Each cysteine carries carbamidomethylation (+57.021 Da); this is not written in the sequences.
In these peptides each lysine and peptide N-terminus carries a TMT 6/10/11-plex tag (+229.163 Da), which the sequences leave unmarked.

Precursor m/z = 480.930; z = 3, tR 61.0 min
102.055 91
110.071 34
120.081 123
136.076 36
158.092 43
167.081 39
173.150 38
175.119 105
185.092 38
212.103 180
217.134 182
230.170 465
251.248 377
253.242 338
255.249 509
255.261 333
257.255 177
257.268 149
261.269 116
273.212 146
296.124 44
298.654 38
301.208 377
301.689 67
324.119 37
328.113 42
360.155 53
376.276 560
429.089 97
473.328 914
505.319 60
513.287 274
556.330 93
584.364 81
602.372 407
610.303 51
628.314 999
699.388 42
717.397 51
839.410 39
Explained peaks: b4+ 628.314; y2+ 473.328; y1+ 376.276; intact tag 230.170; y3+ 602.372; b1+ 301.208; b3+ 513.287; int PN 212.103; a1+ 273.212; immonium E 102.055; y3-H2O+ 584.364; y3++ 301.689; b4-H2O+ 610.303; int PDD 328.113; y4-NH3+ 699.388; b6+ 839.410
Interpretation: APDDPNEPK
ID confidence: confident
Modifications: only the fixed ones | Formula: C57[13C]8H103N13[15N]2O21 | Backbone bonds with an ion: 6 of 8 | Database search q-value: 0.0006 | From protein: Chloride intracellular channel protein (A0A3Q2FUC2)

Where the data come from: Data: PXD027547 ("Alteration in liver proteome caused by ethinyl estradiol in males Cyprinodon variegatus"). Sampled organism(s): Cyprinodon variegatus. Recorded for this sample: run type: fraction series; material: liver; sex: male; TMT mix: 5 ethinyl estradiol 100 ng/L pools and 5 solvent control (DMSO) pools; time: 7 days exposure. The peptides result from digestion with trypsin. Instrument for these spectra: LTQ Orbitrap Elite.